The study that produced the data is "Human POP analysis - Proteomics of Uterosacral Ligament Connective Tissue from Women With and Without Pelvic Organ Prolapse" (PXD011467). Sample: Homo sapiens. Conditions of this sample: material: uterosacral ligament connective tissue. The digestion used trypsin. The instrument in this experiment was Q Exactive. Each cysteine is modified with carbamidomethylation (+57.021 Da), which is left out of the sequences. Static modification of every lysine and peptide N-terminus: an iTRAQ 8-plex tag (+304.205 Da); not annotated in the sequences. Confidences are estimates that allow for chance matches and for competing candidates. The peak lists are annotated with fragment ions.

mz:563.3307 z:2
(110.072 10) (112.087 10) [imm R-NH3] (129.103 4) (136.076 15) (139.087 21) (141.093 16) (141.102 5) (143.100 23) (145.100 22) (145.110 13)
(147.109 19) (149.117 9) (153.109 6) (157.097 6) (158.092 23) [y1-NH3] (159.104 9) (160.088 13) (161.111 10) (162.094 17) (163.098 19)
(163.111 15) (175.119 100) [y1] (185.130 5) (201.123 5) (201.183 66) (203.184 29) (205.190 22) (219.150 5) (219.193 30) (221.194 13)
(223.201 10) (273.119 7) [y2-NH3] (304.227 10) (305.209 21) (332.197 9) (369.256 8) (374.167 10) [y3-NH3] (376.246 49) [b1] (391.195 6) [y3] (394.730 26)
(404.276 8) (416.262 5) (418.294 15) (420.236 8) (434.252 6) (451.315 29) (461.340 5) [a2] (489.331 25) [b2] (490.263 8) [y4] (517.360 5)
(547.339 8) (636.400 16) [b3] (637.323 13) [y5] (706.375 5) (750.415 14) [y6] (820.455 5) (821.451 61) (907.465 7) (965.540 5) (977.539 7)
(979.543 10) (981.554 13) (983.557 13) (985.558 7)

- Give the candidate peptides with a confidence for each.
  1. AIFVTDR: 0.95